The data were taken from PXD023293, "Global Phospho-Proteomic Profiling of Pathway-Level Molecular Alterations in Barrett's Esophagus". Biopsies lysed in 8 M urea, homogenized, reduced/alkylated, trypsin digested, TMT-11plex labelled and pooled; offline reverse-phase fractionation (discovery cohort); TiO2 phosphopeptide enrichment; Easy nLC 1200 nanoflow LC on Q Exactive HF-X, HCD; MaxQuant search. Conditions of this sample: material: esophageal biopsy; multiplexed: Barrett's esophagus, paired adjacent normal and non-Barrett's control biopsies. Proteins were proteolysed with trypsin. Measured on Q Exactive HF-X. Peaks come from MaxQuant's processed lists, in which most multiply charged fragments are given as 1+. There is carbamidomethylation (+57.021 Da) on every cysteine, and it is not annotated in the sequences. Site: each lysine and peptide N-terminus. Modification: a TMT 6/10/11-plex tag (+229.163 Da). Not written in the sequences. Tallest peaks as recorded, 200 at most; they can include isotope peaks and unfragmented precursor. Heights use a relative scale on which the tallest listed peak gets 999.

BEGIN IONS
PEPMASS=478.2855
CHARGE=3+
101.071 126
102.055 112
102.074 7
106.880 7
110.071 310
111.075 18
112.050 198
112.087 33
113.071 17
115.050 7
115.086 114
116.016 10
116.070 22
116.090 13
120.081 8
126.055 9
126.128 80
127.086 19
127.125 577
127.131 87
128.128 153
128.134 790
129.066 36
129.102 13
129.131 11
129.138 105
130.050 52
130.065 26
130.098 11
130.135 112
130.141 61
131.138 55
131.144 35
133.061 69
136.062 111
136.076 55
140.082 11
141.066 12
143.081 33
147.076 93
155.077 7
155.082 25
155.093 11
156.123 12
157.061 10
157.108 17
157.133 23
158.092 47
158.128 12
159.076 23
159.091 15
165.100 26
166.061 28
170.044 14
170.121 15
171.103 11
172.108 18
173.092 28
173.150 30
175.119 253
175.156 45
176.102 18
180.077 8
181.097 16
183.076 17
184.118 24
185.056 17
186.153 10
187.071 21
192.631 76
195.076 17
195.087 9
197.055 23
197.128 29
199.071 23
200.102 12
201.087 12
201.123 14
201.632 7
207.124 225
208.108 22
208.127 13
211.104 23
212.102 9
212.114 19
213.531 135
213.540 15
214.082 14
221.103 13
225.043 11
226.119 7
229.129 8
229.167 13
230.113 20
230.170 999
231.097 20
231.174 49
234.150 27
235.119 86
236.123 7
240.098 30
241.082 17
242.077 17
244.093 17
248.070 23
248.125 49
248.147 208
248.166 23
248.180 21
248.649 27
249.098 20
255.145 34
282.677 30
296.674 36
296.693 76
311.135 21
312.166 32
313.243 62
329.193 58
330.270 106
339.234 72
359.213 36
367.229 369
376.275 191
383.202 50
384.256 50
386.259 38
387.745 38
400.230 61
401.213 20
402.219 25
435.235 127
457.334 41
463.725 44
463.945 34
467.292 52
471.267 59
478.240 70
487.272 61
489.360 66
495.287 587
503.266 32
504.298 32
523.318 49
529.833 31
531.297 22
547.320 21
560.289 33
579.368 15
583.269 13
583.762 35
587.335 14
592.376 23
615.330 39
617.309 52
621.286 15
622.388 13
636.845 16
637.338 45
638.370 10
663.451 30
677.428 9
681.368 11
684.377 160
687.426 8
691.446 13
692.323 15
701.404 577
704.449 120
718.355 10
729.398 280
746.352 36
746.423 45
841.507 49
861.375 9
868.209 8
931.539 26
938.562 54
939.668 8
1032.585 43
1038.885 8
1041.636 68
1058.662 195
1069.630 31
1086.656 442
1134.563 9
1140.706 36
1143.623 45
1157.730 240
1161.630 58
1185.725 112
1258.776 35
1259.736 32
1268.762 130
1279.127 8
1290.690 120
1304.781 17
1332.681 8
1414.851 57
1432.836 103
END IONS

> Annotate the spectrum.
101.071 (Q immonium); 102.074 (Q immonium isotope); 110.071 (H immonium); 111.075 (H immonium isotope); 126.128 (tag reporter); 127.125 (tag reporter); 127.131 (tag reporter); 128.128 (tag reporter); 128.134 (tag reporter); 129.066 (y1-H2O); 129.131 (tag reporter); 129.138 (tag reporter); 130.135 (tag reporter); 130.141 (tag reporter); 131.138 (tag reporter); 131.144 (tag reporter); 147.076 (y1); 184.118 (b1++); 230.113 (y2-H2O); 230.170 (tag ion); 231.097 (y2-NH3); 231.174 (tag ion isotope); 248.125 (y2); 248.147 (b2++); 248.649 (b2++ isotope); 296.674 (b3++); 339.234 (a1); 367.229 (b1); 467.292 (a2); 495.287 (b2); 592.376 (int PHK); 687.426 (y4-NH3); 691.446 (int PHKV); 701.404 (a4); 704.449 (y4); 729.398 (b4); 841.507 (y5); 938.562 (y6); 1058.662 (a5); 1069.630 (b5-NH3); 1086.656 (b5); 1157.730 (a6); 1185.725 (b6); 1268.762 (b7-H2O); 1432.836 (prec)

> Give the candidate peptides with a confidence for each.
HQPHKVTQ
Assignment confidence: 99%

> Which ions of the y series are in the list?
y1, y2, y4, y5 and y6.